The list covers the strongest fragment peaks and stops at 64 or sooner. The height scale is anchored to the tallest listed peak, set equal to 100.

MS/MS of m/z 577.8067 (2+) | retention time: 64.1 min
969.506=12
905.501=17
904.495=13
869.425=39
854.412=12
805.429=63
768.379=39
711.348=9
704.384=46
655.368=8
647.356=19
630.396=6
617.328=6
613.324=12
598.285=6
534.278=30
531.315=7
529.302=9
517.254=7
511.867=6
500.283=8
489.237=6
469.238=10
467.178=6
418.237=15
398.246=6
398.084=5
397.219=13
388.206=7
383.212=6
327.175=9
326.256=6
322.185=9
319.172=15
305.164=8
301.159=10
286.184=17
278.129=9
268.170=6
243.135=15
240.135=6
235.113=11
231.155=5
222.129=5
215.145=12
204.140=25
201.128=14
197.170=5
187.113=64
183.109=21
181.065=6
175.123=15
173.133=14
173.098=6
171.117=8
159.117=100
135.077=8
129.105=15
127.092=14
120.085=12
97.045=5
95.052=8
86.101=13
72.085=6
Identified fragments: 120.085 -> imm. F, 159.117 -> a2, 175.123 -> y1, 187.113 -> b2, 268.170 -> b3-H2O, 286.184 -> b3, 305.164 -> y2-NH3, 322.185 -> y2, 469.238 -> y3, 534.278 -> y9++, 598.285 -> y4, 647.356 -> y5-CH4SO, 704.384 -> y6-CH4SO, 711.348 -> y5, 768.379 -> y6, 805.429 -> y7-CH4SO, 869.425 -> y7, 904.495 -> y8-CH4SO
Assignment: SVVTGIEM[Oxidation]FR
Confidence: 99%
Modified residues: oxidation on M8; Chemical formula: C50H83N13O16S; Precursor mass error: +16.2 ppm; Explained intensity: 53%; Bonds covered: 9 of 9; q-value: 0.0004; Order not shown by the fragments: none

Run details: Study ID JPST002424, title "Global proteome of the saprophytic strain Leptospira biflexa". Sample details: organism: Leptospira biflexa; strain: serovar Patoc strain Patoc 1 (Paris); fraction: gel section 9. Digestion of the proteins employed trypsin. Recorded on Q Exactive.